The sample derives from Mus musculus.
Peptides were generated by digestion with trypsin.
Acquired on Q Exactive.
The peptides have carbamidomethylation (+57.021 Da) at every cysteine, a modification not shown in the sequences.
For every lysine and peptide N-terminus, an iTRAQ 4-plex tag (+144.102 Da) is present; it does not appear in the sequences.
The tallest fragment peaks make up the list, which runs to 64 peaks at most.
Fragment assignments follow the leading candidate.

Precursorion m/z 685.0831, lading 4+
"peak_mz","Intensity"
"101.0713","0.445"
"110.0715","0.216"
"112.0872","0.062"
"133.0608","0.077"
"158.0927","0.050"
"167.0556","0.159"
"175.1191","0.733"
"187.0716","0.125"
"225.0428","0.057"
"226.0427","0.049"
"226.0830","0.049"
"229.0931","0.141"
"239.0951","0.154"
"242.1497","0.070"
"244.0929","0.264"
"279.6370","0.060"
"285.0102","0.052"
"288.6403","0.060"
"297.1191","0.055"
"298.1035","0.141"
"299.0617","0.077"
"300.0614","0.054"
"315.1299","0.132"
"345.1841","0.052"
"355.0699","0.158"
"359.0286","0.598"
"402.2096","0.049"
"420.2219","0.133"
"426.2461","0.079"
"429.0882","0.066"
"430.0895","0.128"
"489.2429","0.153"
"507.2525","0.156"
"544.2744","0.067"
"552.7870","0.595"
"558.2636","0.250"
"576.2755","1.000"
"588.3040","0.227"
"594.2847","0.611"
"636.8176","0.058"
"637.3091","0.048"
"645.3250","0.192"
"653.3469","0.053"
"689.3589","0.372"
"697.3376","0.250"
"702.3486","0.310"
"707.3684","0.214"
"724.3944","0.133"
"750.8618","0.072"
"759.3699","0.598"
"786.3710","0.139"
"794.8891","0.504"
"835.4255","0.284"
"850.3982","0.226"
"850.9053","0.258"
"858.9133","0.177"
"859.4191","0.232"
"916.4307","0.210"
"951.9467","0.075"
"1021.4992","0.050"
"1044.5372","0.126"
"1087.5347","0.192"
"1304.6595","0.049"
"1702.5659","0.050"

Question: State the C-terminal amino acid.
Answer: Arginine, symbol R.

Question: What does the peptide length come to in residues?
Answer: Length: 26 residues.

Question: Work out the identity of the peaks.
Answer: 101.0713 (immonium Q) | 110.0715 (immonium H) | 112.0872 (immonium R-NH3) | 158.0927 (y1-NH3) | 175.1191 (y1) | 187.0716 (AD internal) | 229.0931 (NN internal) | 242.1497 (LQ internal) | 244.0929 (DQ internal) | 315.1299 (QAD internal) | 402.2096 (b3-H2O) | 420.2219 (b3) | 489.2429 (b4-H2O) | 507.2525 (b4) | 544.2744 (y11-NH3(2+)) | 552.7870 (y11(2+)) | 576.2755 (b5-H2O) | 588.3040 (y12(2+)) | 594.2847 (b5) | 636.8176 (y13-NH3(2+)) | 645.3250 (y13(2+)) | 689.3589 (b6-H2O) | 697.3376 (y7) | 702.3486 (y14(2+)) | 707.3684 (b6) | 750.8618 (y15-NH3(2+)) | 759.3699 (y15(2+)) | 786.3710 (y16-NH3(2+)) | 794.8891 (y16(2+)) | 835.4255 (b7) | 850.3982 (y17-NH3(2+)) | 850.9053 (y17-NH3(2+)+i) | 858.9133 (y17(2+)) | 859.4191 (y17(2+)+i) | 916.4307 (y18(2+)) | 951.9467 (y19(2+)) | 1021.4992 (b9) | 1087.5347 (y11-NH3)

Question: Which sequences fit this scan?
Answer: TSSSSLQADQANNNAPGPRPGSGSHR - 0.99

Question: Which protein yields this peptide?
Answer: Palmitoyltransferase ZDHHC8 (Zdhhc8, Q5Y5T5), residues 638 to 663.

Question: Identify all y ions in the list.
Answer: y1, y7, y11, y12, y13, y14, y15, y16, y17, y18 and y19.